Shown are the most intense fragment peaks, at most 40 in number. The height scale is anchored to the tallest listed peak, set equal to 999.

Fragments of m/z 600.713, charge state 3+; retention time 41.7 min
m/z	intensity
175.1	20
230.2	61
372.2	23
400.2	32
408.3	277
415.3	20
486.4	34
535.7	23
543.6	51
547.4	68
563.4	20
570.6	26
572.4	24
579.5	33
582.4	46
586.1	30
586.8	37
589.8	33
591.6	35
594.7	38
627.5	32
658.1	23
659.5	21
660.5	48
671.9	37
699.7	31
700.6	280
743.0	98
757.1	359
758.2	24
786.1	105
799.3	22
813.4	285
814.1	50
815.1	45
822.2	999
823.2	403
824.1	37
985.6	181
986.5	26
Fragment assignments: 757.1 = b(10)++ | 813.4 = b(11)++ | 700.6 = b(9)++ | 408.3 = y(5)++ | 985.6 = b(7) | 547.4 = b(3) | 660.5 = b(4) | 671.9 = b(8)++ | 627.5 = y(9)++ | 400.2 = b(2) | 986.5 = b(7) isotope | 372.2 = a(2) | 175.1 = y(1)
Candidate sequences:
- [TMT6plex]-GLFIID[Dehydrated]DK[TMT6plex]GILR (about even)
- [TMT6plex]-GLFIIDD[Dehydrated]K[TMT6plex]GILR (about even)
Same sequence; the site is what is uncertain.

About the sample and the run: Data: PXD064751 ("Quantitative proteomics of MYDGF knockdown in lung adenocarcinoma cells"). The sample analysed here came from Homo sapiens. The digestion used trypsin. For these measurements the instrument was Orbitrap Fusion Lumos and fragmentation was done by CID. Fragment masses are of low resolution, good to about 0.5 m/z.